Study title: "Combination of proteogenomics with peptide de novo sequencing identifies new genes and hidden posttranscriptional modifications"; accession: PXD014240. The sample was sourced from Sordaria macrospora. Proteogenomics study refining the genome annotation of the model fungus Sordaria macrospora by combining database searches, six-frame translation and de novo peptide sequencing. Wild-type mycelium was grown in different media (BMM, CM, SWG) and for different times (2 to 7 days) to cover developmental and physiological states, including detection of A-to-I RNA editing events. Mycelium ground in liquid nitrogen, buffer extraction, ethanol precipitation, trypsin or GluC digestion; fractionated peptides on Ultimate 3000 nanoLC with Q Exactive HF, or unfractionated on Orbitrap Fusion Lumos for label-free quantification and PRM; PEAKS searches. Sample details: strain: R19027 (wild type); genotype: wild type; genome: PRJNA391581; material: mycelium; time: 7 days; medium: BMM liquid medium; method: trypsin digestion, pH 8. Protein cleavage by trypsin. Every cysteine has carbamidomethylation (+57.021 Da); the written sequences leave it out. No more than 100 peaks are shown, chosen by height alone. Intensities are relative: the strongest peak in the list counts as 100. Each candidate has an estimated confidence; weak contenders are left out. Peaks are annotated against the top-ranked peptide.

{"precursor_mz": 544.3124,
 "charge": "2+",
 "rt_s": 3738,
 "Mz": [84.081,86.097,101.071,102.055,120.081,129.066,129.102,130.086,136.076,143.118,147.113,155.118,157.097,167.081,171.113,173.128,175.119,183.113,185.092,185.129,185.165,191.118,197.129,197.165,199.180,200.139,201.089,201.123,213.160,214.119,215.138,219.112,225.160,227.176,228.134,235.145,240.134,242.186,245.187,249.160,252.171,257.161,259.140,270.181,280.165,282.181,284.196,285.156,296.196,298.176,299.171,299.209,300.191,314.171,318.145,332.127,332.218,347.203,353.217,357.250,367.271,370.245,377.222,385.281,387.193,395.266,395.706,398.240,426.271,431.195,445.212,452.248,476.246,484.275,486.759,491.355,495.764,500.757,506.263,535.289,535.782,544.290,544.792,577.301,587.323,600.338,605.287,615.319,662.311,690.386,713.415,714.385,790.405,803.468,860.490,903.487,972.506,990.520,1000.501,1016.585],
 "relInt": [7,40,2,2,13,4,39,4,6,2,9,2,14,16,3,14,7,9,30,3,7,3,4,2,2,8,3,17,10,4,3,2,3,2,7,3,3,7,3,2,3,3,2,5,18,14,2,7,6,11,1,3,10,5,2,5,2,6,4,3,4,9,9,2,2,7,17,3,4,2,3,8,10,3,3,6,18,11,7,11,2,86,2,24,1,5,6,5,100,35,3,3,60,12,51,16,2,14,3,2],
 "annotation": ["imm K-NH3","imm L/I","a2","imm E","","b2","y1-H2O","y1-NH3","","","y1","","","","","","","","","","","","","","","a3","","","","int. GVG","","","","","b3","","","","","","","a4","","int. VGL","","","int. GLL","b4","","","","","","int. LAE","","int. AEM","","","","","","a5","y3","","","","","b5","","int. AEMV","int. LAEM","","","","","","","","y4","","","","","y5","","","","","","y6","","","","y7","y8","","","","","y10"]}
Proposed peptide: AGVGLLAEMVK (99%)
Molecular formula: C48H86N12O14S
Precursor mass error: -0.4 ppm
Explained intensity: 31%
Bond coverage: 9 of 10
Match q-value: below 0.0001